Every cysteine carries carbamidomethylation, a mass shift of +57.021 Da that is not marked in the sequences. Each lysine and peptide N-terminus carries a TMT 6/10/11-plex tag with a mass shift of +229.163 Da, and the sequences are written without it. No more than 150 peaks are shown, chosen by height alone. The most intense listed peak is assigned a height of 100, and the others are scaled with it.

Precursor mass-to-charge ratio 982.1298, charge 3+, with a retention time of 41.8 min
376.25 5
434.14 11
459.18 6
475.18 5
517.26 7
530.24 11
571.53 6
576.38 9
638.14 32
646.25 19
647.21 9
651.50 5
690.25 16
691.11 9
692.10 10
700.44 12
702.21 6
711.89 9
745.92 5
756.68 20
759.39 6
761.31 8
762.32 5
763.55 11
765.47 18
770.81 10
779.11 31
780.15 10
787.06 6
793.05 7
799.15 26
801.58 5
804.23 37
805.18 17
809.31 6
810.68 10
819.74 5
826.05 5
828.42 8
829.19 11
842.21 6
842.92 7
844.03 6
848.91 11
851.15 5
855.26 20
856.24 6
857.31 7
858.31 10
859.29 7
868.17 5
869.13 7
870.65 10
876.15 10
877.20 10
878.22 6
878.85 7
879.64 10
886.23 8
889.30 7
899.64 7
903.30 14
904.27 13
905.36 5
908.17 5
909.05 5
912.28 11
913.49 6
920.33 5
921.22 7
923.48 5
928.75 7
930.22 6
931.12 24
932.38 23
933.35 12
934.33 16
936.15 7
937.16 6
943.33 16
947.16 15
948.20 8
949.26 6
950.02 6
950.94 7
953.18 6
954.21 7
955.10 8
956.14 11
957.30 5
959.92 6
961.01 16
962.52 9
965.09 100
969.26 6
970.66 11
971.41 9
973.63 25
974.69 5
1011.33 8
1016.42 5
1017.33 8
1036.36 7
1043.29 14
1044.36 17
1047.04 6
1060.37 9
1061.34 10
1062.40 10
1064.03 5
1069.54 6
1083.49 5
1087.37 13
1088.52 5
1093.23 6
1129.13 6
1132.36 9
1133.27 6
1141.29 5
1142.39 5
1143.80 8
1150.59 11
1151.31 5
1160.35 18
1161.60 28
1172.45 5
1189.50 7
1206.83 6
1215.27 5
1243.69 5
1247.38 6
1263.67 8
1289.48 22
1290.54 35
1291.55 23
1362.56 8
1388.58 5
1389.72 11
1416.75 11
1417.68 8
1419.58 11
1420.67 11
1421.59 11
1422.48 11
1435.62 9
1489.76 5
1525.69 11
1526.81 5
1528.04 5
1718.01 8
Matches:
1. CNGEWVSQNDHVTQEGLDEATGLR (0.99)
Modifications: only the fixed ones | Mass error: +1.9 ppm | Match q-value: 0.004 | Protein: Netrin receptor UNC5B (UNC5B, Q8IZJ1) | Position in protein: 81-104 | Organism: Homo sapiens
Peak annotations:
  779.11 b11++
  1289.48 y12
  646.25 y6
  1044.36 b7-H2O
  943.33 b14++
  690.25 b4
  1420.67 b10 M+1
  763.55 y14++
  1419.58 b10
  1525.69 y14
  876.15 b5
  858.31 b5-H2O
  647.21 y6 M+1
  691.11 b4 M+1
  1060.37 y10
  828.42 b12++
  761.31 y7
  878.85 b13++
  517.26 y5
  1172.45 b8-H2O
  1388.58 y13
  762.32 y7 M+1
  1526.81 y14 M+1

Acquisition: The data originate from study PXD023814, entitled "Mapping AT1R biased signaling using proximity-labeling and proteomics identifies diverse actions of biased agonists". The analysed material came from Homo sapiens. Experimental condition: material: cells (streptavidin-enriched proximity-labeled proteins); genotype: doxycycline-inducible AT1R-APEX overexpression; extract: biotin-streptavidin enrichment; method: TMT multiplexed labeling, Orbitrap. Protease: trypsin. Fragmentation = CID. The fragment scans are low resolution (about ±0.5 m/z).